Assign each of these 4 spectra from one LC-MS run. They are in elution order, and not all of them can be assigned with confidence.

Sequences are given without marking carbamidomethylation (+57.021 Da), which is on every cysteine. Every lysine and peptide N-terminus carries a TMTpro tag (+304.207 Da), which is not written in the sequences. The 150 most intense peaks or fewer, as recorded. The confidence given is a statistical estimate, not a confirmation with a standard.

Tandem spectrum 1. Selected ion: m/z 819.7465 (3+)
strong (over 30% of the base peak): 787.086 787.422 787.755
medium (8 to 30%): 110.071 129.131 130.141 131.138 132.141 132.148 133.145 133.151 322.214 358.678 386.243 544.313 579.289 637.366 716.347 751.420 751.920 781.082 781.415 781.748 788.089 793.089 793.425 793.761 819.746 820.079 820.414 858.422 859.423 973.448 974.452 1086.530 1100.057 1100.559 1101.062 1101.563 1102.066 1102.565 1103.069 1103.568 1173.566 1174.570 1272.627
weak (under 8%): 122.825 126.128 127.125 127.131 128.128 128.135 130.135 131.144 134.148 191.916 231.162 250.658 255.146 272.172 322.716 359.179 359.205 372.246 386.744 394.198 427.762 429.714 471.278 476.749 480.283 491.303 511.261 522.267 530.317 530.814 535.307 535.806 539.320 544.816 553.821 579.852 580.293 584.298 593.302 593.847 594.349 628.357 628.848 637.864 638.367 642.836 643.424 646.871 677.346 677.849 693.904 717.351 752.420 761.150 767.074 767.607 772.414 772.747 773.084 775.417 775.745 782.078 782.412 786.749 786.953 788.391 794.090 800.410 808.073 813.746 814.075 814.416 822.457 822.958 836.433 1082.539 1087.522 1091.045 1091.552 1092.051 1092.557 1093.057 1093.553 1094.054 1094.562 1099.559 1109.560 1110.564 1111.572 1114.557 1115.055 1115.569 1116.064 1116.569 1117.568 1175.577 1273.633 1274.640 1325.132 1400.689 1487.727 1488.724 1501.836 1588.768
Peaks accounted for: H immonium 110.071 | reporter ion 126.128 | reporter ion 127.125 | reporter ion 127.131 | reporter ion 128.128 | reporter ion 128.135 | reporter ion 129.131 | reporter ion 130.135 | reporter ion 130.141 | reporter ion 131.138 | reporter ion 131.144 | reporter ion 132.141 | reporter ion 132.148 | reporter ion 133.145 | reporter ion 133.151 | reporter ion 134.148 | b1(2+) 231.162 | y2-17 255.146 | y2 272.172 | b3-98(2+) 322.214 | b3-98(2+) iso1 322.716 | y6(2+) 358.678 | y6(2+) iso1 359.179 | y3 359.205 | b4-98(2+) 386.243 | b4-98(2+) iso1 386.744 | y7(2+) 394.198 | y8(2+) 429.714 | b5-18(2+) 476.749 | b6-98(2+) 480.283 | y4 522.267 | b7-98(2+) 544.313 | b7-98(2+) iso1 544.816 | y5 579.289 | y5 iso1 580.293 | b7-18(2+) 584.298 | b7(2+) 593.302 | b8-98(2+) 593.847 | b8-98(2+) iso1 594.349 | b9-98(2+) 637.366 | b9-98(2+) iso1 637.864 | b9-98(2+) iso2 638.367 | b8(2+) 642.836 | b3-98 643.424 | b9-18(2+) 677.346 | b9-18(2+) iso1 677.849 | b10-98(2+) 693.904 | y6 716.347 | y6 iso1 717.351 | b11-98(2+) 751.420 | b11-98(2+) iso1 751.920 | b11-98(2+) iso2 752.420 | prec-98(3+) 787.086 | prec-98(3+) iso1 787.422 | prec-98(3+) iso2 787.755 | prec-98(3+) iso3 788.089 | b11(2+) 800.410 | prec-18(3+) 813.746 | prec-17(3+) 814.075 | prec-17(3+) iso1 814.416 | prec(3+) 819.746 | prec(3+) iso1 820.079 | prec(3+) iso2 820.414 | b13-98(2+) 822.457 | b13-98(2+) iso1 822.958 | y8 858.422 | y8 iso1 859.423 | y9 973.448 | y9 iso1 974.452 | y10 1086.530 | y11 1173.566 | y11 iso1 1174.570 | y11 iso2 1175.577 | y12 1272.627 | y12 iso1 1273.633 | y12 iso2 1274.640 | y13 1400.689 | y14 1487.727 | y14 iso1 1488.724 | b11-98 1501.836 | y15 1588.768
First choice: RIS[Phospho]QTSQVSIDAAHGYSPR
Posterior probability: 0.99
Next best: none close
Molecular formula: C95[13C]7H167N30[15N]2O36P; Precursor neutral mass: 2456.218 Da

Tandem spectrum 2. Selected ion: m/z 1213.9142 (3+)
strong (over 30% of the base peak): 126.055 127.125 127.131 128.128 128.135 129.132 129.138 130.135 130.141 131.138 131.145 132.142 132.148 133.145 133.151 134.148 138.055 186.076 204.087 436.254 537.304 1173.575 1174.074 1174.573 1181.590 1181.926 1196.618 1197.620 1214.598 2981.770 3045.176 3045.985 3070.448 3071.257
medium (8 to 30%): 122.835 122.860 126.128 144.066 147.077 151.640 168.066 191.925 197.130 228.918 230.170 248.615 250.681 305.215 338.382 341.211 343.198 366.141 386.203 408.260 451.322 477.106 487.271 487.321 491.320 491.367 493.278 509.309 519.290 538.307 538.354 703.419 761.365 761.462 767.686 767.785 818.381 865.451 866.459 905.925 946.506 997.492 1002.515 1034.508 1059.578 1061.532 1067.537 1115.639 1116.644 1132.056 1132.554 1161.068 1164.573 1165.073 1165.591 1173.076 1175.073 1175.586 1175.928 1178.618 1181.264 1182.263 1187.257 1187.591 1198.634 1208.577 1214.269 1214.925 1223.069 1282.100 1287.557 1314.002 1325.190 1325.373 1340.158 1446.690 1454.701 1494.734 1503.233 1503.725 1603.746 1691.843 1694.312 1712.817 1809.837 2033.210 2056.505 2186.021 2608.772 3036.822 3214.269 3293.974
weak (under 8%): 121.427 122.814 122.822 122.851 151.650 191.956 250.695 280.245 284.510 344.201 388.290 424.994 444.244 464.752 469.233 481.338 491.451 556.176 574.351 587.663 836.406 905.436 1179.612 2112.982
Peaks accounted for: reporter ion 126.128 | reporter ion 127.125 | reporter ion 127.131 | reporter ion 128.128 | reporter ion 128.135 | reporter ion 129.132 | reporter ion 129.138 | reporter ion 130.135 | reporter ion 130.141 | reporter ion 131.138 | reporter ion 131.145 | reporter ion 132.142 | reporter ion 132.148 | reporter ion 133.145 | reporter ion 133.151 | reporter ion 134.148 | y1 147.077 | cleaved tag 305.215 | y3 343.198 | y3 iso1 344.201 | internal GVQT 386.203 | a1 408.260 | b1 436.254 | y4 444.244 | internal PPHH 469.233 | a2 509.309 | b2-18 519.290 | b2 537.304 | b2 iso1 538.307 | y8 865.451 | y8 iso1 866.459 | b7 946.506 | y9 1002.515 | b8 1059.578 | b20(2+) 1132.056 | b20(2+) iso1 1132.554 | b21-98(2+) 1173.575 | b21-98(2+) iso1 1174.074 | b21-98(2+) iso2 1174.573 | b21-98(2+) iso3 1175.073 | y11-18 1178.618 | y11-18 iso1 1179.612 | prec-98(3+) 1181.264 | prec-98(3+) iso1 1181.590 | prec-98(3+) iso2 1181.926 | prec-98(3+) iso3 1182.263 | y11 1196.618 | y11 iso1 1197.620 | y29-98(2+) 1454.701 | y30-98(2+) 1503.233 | y30-98(2+) iso1 1503.725
First choice: MTPPGGTLPGAEDVYGGSRDT[Phospho]PPHHGVQTPVQ
Posterior probability: 0.90
Next best: none close
Molecular formula: C148[13C]7H241N42[15N]2O53PS; Precursor neutral mass: 3638.721 Da

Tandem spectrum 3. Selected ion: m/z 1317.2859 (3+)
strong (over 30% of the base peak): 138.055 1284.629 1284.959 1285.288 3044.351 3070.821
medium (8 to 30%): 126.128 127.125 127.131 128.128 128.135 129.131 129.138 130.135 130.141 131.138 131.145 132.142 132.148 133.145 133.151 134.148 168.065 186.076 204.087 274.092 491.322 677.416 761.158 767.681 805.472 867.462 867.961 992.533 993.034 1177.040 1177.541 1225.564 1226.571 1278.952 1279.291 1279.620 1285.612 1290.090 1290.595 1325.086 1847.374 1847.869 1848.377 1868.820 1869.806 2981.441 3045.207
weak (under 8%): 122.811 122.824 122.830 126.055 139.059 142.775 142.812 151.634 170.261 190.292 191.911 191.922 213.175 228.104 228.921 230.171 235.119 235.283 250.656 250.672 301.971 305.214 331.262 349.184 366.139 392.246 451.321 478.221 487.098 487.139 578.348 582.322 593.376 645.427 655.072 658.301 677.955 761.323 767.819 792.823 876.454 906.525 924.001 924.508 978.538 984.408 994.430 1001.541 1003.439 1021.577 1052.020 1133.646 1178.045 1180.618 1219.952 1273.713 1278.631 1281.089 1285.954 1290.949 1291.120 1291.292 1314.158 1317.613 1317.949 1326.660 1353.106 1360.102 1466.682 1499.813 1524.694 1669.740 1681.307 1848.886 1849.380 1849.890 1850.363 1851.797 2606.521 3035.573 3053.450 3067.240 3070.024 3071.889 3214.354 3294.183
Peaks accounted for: reporter ion 126.128 | reporter ion 127.125 | reporter ion 127.131 | reporter ion 128.128 | reporter ion 128.135 | reporter ion 129.131 | reporter ion 129.138 | reporter ion 130.135 | reporter ion 130.141 | reporter ion 131.138 | reporter ion 131.145 | reporter ion 132.142 | reporter ion 132.148 | reporter ion 133.145 | reporter ion 133.151 | reporter ion 134.148 | cleaved tag 305.214 | y3 349.184 | b1 392.246 | y4 478.221 | b2 491.322 | b3 578.348 | b4 677.416 | b5 805.472 | b14-98(2+) 867.462 | b14-98(2+) iso1 867.961 | b6 906.525 | b15-98(2+) 924.001 | b15-98(2+) iso1 924.508 | y8 984.408 | b16-98(2+) 992.533 | b16-98(2+) iso1 993.034 | y18-18(2+) 994.430 | y18(2+) 1003.439 | b8 1133.646 | y21(2+) 1177.040 | y21(2+) iso1 1177.541 | y21(2+) iso2 1178.045 | y11 1225.564 | y11 iso1 1226.571 | b10-98 1273.713 | y23-18(2+) 1281.089 | prec-98(3+) 1284.629 | prec-98(3+) iso1 1284.959 | prec-98(3+) iso2 1285.288 | prec-98(3+) iso3 1285.612 | y23(2+) 1290.090 | y23(2+) iso1 1290.595 | b22-98(2+) 1314.158 | y25-98(2+) 1360.102 | b12-98 1499.813 | y31-98(2+) 1681.307 | y17-17 1851.797 | y17 1868.820 | y27 3044.351
First choice: SVSVQTNLAS[Phospho]PEPHLHPSQSEDLGACAQFESSR
Posterior probability: 0.98
Next best: none close
Molecular formula: C157[13C]7H259N46[15N]2O61PS; Precursor neutral mass: 3948.836 Da

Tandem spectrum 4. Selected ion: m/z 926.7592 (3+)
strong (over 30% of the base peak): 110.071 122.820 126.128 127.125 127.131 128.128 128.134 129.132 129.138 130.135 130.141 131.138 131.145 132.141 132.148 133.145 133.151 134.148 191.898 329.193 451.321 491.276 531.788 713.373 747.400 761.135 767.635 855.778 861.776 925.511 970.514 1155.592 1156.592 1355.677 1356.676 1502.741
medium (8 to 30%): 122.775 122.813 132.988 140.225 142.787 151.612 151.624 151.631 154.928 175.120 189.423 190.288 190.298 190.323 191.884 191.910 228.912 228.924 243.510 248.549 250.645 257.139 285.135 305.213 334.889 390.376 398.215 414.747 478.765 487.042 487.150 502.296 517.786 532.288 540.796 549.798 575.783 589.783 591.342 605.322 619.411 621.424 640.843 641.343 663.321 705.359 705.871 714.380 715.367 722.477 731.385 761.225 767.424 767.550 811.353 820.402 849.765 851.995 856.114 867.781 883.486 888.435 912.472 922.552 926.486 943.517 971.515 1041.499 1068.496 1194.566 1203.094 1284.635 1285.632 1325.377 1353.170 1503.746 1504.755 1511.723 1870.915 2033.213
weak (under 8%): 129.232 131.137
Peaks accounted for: H immonium 110.071 | reporter ion 126.128 | reporter ion 127.125 | reporter ion 127.131 | reporter ion 128.128 | reporter ion 128.134 | reporter ion 129.132 | reporter ion 129.138 | reporter ion 130.135 | reporter ion 130.141 | reporter ion 131.137 | reporter ion 131.138 | reporter ion 131.145 | reporter ion 132.141 | reporter ion 132.148 | reporter ion 133.145 | reporter ion 133.151 | reporter ion 134.148 | y1 175.120 | y3 329.193 | y4-98 398.215 | b8-98(2+) 540.796 | y11-98(2+) 549.798 | b8(2+) 589.783 | b3 591.342 | b9(2+) 663.321 | y7-98 713.373 | y7-98 iso1 714.380 | b5-98 747.400 | y7 811.353 | y16-98(2+) 820.402 | y9-98 883.486 | b7-98 943.517 | y10-98 970.514 | y10-98 iso1 971.515 | b7 1041.499 | y10 1068.496 | y12-98 1155.592 | y12-98 iso1 1156.592 | y13-98 1284.635 | y13-98 iso1 1285.632 | y14-98 1355.677 | y14-98 iso1 1356.676 | y15-98 1502.741 | y15-98 iso1 1503.746 | y15-98 iso2 1504.755
First choice: TANSS[Phospho]PVHFAEGQSGLPAFS[Phospho]PGR
Posterior probability: 0.65
Next best: TANS[Phospho]SPVHFAEGQSGLPAFS[Phospho]PGR (confidence 0.30)
The site of the modification is ambiguous.
Precursor neutral mass: 2777.256 Da

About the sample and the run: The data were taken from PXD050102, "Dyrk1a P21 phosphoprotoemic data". In terms of species, the sample is from Mus musculus. Sample conditions: material: whole brain; time: postnatal day 21; extract: phosphopeptide immunoaffinity enrichment. Proteins were digested with trypsin. The fragmentation method was HCD, and the measurements were made on Orbitrap Fusion.